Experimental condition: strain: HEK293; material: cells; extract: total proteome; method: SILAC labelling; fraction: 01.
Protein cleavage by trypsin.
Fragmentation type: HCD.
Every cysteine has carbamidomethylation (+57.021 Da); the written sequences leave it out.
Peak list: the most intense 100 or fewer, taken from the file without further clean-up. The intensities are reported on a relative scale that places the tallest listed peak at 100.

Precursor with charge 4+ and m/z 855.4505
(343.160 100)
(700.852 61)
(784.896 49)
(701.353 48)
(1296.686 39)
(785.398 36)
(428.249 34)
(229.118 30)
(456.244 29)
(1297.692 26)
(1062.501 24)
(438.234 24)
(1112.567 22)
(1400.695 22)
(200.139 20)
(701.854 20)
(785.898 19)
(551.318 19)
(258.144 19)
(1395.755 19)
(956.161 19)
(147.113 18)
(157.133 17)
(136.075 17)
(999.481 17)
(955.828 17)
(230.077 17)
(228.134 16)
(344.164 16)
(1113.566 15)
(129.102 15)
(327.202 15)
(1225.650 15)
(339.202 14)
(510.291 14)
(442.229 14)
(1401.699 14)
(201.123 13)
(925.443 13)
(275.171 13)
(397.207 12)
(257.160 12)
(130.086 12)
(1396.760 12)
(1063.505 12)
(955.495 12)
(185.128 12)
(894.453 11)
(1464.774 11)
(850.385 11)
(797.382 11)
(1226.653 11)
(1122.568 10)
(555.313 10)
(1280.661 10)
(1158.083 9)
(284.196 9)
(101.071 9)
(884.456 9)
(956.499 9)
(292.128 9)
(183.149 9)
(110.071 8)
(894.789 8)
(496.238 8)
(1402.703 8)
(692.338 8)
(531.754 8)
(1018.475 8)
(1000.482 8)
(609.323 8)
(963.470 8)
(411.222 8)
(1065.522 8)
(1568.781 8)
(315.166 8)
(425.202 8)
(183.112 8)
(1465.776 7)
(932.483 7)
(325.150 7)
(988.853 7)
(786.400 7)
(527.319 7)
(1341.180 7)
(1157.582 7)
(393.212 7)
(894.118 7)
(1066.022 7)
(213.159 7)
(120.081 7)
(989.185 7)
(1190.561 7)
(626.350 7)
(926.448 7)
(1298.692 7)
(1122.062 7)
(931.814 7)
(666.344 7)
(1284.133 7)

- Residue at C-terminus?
  K, that is, lysine.

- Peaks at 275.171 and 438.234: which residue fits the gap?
  It works out to 163.063, which fits tyrosine (Y) (residue mass 163.063).

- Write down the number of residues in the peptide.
  A total of 30 residues.

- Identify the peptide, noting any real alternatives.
  LDNLVAILDINRLGQSDPAPLQHQMDIYQK (prob. 0.99)

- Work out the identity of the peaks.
  y1 (147.113); y2 (275.171); y3 (438.234); y4 (551.318); y5 (666.344); y6 (797.382); y7 (925.443); y8 (1062.501); y8++ (531.754); y9 (1190.561); y11 (1400.695); y11++ (700.852); y13 (1568.781); y13++ (784.896); y22++ (1284.133); y23+++ (894.118); y24+++ (931.814); y25+++ (955.495); b2 (229.118); b3 (343.160); b4 (456.244); b5 (555.313); b6 (626.350); y1-H2O (129.102); y1-NH3 (130.086); y2-H2O (257.160); y2-NH3 (258.144); y11-NH3++ (692.338); b3-H2O (325.150); b6-NH3 (609.323); a2 (201.123); a3 (315.166); a4 (428.249); a5 (527.319); AI-CO internal (157.133); AI internal (185.128); NL-CO internal (200.139); LV internal (213.159); NL internal (228.134); DN internal (230.077); LVA internal (284.196); YQ internal (292.128); NLV internal (327.202); PLQ internal (339.202); DNLV internal (442.229); imm(Q) (101.071); imm(H) (110.071); imm(Y) (136.075); b3 iso1 (344.164); y11++ iso1 (701.353); y11++ iso2 (701.854); y13++ iso1 (785.398); y13++ iso2 (785.898); y13++ iso3 (786.400); y23+++ iso1 (894.453); y23+++ iso2 (894.789); y7 iso1 (926.448); y25+++ iso1 (955.828); y25+++ iso2 (956.161); y25+++ iso3 (956.499); y8 iso1 (1063.505); y11 iso1 (1401.699); y11 iso2 (1402.703)

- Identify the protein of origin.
  Transketolase (TKT, P29401), residues 175 to 204.

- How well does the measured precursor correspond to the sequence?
  m/z calculated: 855.4501. Resulting error: +0.4 ppm.